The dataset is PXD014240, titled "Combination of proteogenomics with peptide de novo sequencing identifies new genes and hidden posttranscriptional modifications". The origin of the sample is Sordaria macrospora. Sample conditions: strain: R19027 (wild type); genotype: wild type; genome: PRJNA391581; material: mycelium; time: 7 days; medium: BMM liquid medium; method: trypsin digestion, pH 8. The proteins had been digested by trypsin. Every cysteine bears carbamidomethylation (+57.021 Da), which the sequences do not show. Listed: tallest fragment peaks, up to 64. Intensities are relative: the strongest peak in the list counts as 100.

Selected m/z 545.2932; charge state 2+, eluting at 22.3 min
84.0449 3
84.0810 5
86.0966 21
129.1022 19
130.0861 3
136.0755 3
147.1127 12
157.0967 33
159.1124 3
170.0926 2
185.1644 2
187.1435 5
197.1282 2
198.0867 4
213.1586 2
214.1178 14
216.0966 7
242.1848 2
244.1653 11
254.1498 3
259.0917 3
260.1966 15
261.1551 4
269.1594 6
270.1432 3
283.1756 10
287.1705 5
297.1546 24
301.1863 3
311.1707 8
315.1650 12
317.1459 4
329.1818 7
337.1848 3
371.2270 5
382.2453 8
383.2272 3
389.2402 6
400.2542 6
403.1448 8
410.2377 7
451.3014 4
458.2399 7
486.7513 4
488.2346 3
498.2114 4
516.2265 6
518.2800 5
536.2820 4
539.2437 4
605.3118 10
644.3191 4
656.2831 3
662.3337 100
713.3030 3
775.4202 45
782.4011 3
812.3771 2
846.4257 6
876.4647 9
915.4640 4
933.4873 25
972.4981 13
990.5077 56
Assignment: VGGTIGSEELK - 0.99
Modified residues: none
Formula: C46H80N12O18
Calculated mass: 1088.5714 Da
Mass error: +0.5 ppm
Intensity explained: 79%
Protein match: CsbD-like domain-containing protein (SMACR_07519, A0A8S8ZYG0)
Residues: 91-101
Organism: Sordaria macrospora
Specificity: one end was not made by the enzyme
Order not fixed by the main ion series: none
Marked peaks:
84.0449 3 imm(E-18)
84.0810 5 imm(K-17)
86.0966 21 imm(L/I)
129.1022 19 a2
130.0861 3 y1-17
136.0755 3 ?
147.1127 12 y1
157.0967 33 b2
159.1124 3 ?
170.0926 2 ?
185.1644 2 ?
187.1435 5 ?
197.1282 2 ?
198.0867 4 int GGT-18
213.1586 2 ?
214.1178 14 b3
216.0966 7 int GGT
242.1848 2 y2-18
244.1653 11 ?
254.1498 3 ?
259.0917 3 int EE
260.1966 15 y2
261.1551 4 ?
269.1594 6 ?
270.1432 3 ?
283.1756 10 ?
287.1705 5 a4
297.1546 24 b4-18
301.1863 3 ?
311.1707 8 ?
315.1650 12 b4
317.1459 4 ?
329.1818 7 int GGTI
337.1848 3 ?
371.2270 5 y3-18
382.2453 8 ?
383.2272 3 ?
389.2402 6 y3
400.2542 6 ?
403.1448 8 int GSEE
410.2377 7 b5-18
451.3014 4 ?
458.2399 7 y9-18^2
486.7513 4 y10-18^2
488.2346 3 ?
498.2114 4 ?
516.2265 6 ?
518.2800 5 y4
536.2820 4 precursor-18^2
539.2437 4 ?
605.3118 10 y5
644.3191 4 y6-18
656.2831 3 ?
662.3337 100 y6
713.3030 3 ?
775.4202 45 y7
782.4011 3 ?
812.3771 2 b9-18
846.4257 6 ?
876.4647 9 y8
915.4640 4 ?
933.4873 25 y9
972.4981 13 y10-18
990.5077 56 y10